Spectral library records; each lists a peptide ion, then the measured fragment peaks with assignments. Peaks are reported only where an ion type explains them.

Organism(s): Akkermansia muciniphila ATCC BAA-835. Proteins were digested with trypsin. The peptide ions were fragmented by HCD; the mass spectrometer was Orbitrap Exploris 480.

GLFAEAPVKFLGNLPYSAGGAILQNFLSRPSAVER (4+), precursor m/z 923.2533
120.081=151[imm F] 136.076=57[imm Y] 143.118=46[a2]
175.119=53[y1] 233.128=92[internal-PY-28] 261.124=54[internal-PY]
318.181=75[b3] 348.155=60[internal-FAE] 518.261=39[b5]
589.298=64[b6] 672.866=41[b13^2+] 729.409=74[b14^2+]
745.062=142[y21^3+] 758.916=61[y13^2+] 815.458=65[y14^2+]
850.975=38[y15^2+] 851.478=47[y15^2+ isotope] 879.484=97[y16^2+]
907.998=349[y17^2+] 943.516=196[y18^2+] 987.031=332[y19^2+]
1060.576=43[b10] 1068.567=164[y20^2+] 1108.094=42[y21-18^2+]
1117.096=999[y21^2+] 1230.679=52[b12] 1259.171=55[y24^2+]
1344.729=69[b13] 1457.819=87[b14]
Conf.: 99%

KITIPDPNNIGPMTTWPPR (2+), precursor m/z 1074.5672
187.144=96[internal-IT-28] 214.192=96[a2] 215.139=79[internal-IT]
242.186=72[b2] 343.233=133[b3] 369.224=372[y3]
428.323=574[a4] 438.307=170[b4-18] 456.318=700[b4]
555.307=76[y4] 668.397=600[b6] 732.357=67[y13-17^2+]
740.873=149[y13^2+] 846.913=346[y15^2+] 903.455=70[y16^2+]
985.494=128[y8] 1042.512=510[y9] 1065.561=73[p-18^2+]
1066.057=189[p-17^2+] 1106.630=80[b10] 1155.601=118[y10]
1269.640=76[y11] 1480.738=982[y13] 1692.826=999[y15]
Conf.: 99%

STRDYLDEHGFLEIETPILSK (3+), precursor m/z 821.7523
110.071=682[imm H] 129.102=318[y1-18] 147.113=238[y1]
234.145=642[y2] 347.229=389[y3] 557.367=459[y5]
559.249=418[b9^2+] 587.759=999[b10^2+] 658.415=185[y6]
661.294=554[b11^2+] 661.795=703[b11^2+ isotope] 717.836=339[b12^2+]
718.336=426[b12^2+ isotope] 782.358=717[b13^2+] 782.858=985[b13^2+ isotope]
787.455=237[y7] 838.902=254[b14^2+] 839.399=385[b14^2+ isotope]
851.389=774[b7] 900.544=266[y8] 903.423=315[b15^2+]
903.923=534[b15^2+ isotope] 944.940=297[b16-18^2+] 945.442=546[b16-18^2+ isotope]
953.942=278[b16^2+] 954.447=530[b16^2+ isotope] 980.433=666[b8]
1029.582=357[y9] 1142.665=284[y10] 1346.759=209[y12]
1347.762=250[y12 isotope]
Conf.: 99%

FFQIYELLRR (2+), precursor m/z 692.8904
101.071=541[imm Q] 112.087=124[imm R-17] 120.081=795[imm F]
136.076=76[imm Y] 175.119=999[y1] 267.149=733[a2]
276.134=160[internal-FQ] 295.144=332[b2] 423.203=734[b3]
425.255=76[y6^2+] 427.280=83[y3-17] 481.793=94[y7^2+]
536.288=146[b4] 537.309=185[y8-17^2+] 540.363=162[y4-17]
545.822=357[y8^2+] 557.390=231[y4] 619.357=339[y9^2+]
669.404=256[y5-17] 683.882=92[p-18^2+] 684.379=301[p-17^2+]
686.435=136[y5] 832.468=757[y6-17] 849.495=376[y6]
945.553=463[y7-17] 962.580=228[y7] 1073.611=416[y8-17]
1090.635=157[y8] 1210.662=395[b9]
Conf.: 99%